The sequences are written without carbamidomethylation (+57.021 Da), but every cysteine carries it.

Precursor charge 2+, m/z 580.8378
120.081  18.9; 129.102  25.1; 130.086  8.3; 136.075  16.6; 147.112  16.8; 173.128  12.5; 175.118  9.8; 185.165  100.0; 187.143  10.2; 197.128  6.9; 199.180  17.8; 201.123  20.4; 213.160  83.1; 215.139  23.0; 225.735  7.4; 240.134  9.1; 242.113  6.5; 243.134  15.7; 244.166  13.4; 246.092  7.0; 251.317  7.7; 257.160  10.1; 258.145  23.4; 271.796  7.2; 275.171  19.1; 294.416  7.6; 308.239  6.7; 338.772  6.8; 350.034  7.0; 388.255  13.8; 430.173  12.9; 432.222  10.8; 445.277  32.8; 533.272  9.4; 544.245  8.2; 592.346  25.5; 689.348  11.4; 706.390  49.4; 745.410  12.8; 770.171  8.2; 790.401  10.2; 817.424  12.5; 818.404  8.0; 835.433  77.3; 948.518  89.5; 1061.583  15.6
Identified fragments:
147.11: y1 +K
275.17: y2 +Q
388.26: y3 +L
445.28: y4 +G
592.35: y5 +F
706.39: y6 +N
835.43: y7 +E
948.52: y8 +I
213.16: b2 +VL
129.10: y1-H2O
130.09: y1-NH3
257.16: y2-H2O
258.15: y2-NH3
817.42: y7-H2O
818.40: y7-NH3
185.17: a2
215.14: internal-IE-CO
243.13: internal-IE
432.22: internal-NFGL
120.08: imm. F
Leading candidate: VLIENFGLQK
Confidence: 0.99
Other contenders: -
Modified residues: none | Error: +0.8 ppm | Intensity explained: 71% | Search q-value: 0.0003 | Order not fixed by the main ion series: V1-L2

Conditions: Enzyme used for proteolysis: trypsin. Peptides were fragmented with HCD and the spectra were recorded on Q Exactive HF.